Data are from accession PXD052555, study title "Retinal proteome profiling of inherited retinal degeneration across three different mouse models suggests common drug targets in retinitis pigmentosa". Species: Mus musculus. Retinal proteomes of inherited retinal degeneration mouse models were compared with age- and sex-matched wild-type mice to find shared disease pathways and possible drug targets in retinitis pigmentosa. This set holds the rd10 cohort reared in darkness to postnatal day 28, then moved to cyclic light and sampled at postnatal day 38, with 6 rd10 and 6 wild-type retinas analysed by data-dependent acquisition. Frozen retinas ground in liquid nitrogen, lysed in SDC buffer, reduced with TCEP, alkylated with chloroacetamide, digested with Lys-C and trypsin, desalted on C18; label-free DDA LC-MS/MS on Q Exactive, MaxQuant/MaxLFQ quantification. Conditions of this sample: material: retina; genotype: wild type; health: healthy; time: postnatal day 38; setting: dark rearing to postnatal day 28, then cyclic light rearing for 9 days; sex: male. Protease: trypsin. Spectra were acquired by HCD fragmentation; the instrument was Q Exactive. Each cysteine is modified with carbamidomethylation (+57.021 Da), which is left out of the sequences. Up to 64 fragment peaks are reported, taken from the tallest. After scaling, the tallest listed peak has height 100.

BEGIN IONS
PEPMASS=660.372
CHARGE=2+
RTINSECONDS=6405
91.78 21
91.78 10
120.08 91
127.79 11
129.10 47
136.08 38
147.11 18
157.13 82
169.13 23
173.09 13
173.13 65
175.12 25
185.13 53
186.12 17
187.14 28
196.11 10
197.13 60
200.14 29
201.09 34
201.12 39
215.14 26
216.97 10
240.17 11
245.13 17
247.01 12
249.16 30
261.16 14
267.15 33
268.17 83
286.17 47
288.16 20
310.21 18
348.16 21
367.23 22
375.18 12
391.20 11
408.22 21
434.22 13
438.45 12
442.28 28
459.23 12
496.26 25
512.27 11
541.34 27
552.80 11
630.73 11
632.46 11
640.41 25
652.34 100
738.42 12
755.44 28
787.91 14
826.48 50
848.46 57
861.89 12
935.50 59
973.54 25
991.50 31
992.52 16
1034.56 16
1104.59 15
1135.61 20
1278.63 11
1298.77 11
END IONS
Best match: AITVSPVPFFNK
Assignment confidence: very high, 99%
Calculated mass: 1318.7285 Da | Matched intensity: 43% | Bond coverage: 8 of 11 | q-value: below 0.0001 | Protein: Auxilin (Dnajc6, Q80TZ3) | Species: Mus musculus | Order not fixed by the main ion series: A1-I2, P6-V7, P8-F9
Labelled peaks: [(147.11, "y1"), (261.16, "y2"), (408.22, "y3"), (652.34, "y5"), (848.46, "y7"), (935.50, "y8"), (1034.56, "y9"), (1135.61, "y10"), (185.13, "b2"), (286.17, "b3"), (129.10, "y1-H2O"), (391.20, "y3-NH3"), (268.17, "b3-H2O"), (367.23, "b4-H2O"), (157.13, "a2"), (288.16, "int TVS"), (120.08, "imm F")]